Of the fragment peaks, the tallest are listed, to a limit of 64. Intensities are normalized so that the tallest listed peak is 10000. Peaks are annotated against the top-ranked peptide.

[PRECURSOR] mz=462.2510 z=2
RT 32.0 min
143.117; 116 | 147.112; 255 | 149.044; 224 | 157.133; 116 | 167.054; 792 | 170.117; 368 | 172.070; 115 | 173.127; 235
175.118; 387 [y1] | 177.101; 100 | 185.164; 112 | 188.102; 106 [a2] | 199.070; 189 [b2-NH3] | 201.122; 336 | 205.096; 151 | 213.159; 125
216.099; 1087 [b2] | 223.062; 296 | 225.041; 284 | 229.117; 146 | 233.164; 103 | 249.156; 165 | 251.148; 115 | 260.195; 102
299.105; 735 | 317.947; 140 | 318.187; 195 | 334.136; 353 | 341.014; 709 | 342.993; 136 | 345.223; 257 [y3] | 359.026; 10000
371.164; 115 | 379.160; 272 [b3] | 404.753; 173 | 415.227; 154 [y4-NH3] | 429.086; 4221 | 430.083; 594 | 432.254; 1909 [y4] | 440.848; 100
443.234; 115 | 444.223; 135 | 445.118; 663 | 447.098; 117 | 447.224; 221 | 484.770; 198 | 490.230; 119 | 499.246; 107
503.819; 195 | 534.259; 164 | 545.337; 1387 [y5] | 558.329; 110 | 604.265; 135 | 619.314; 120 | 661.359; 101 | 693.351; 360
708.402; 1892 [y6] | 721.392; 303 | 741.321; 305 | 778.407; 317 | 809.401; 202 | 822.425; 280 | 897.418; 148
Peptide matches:
#1 TNYLSGLR, 98%
Formula: C40H66N12O13
Precursor mass error: +0.2 ppm
Bond coverage: 5 of 7
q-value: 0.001
Observed mass: 922.487 Da
Residues the ladder does not order: T1-N2, G6-L7

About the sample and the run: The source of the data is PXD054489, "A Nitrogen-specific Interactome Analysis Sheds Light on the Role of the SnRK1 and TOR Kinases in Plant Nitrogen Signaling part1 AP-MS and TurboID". The origin of the sample is Arabidopsis thaliana. Sample details: strain: PSB-D cell culture; material: cell suspension culture cells. Enzymatic digestion was performed using trypsin. Measurements were performed with Q Exactive as the instrument.